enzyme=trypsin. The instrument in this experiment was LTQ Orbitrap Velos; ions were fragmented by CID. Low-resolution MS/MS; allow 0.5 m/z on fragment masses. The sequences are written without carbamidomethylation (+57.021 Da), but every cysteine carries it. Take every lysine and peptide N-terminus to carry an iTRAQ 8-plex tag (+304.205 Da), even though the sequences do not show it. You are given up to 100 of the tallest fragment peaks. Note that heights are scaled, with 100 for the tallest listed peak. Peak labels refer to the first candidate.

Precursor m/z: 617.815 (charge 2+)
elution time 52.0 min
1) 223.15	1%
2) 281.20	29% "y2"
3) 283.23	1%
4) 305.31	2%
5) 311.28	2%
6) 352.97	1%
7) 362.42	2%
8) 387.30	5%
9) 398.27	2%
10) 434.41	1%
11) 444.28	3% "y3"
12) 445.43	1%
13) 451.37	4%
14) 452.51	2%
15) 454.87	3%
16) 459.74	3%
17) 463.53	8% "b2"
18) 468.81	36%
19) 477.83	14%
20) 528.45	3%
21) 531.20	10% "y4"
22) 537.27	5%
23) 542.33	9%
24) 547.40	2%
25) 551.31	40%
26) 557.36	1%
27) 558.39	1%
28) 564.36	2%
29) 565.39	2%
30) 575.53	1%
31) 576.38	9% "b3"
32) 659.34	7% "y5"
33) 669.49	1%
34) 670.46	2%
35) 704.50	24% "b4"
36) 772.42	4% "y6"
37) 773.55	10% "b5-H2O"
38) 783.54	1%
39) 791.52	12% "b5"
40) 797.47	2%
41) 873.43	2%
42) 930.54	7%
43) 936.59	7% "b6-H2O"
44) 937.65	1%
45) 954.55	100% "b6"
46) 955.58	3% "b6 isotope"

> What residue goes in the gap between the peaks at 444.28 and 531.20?
The match is serine (S): gap 86.92, residue mass 87.03.

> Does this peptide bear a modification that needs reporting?
Negative.

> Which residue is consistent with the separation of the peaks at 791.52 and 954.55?
Measured gap 163.03 versus residue mass 163.06: a match to tyrosine (Y).

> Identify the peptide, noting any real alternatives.
GTLQSYFD
Confidence: secure
Close rivals: -

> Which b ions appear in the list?
b2, b3, b4, b5 and b6.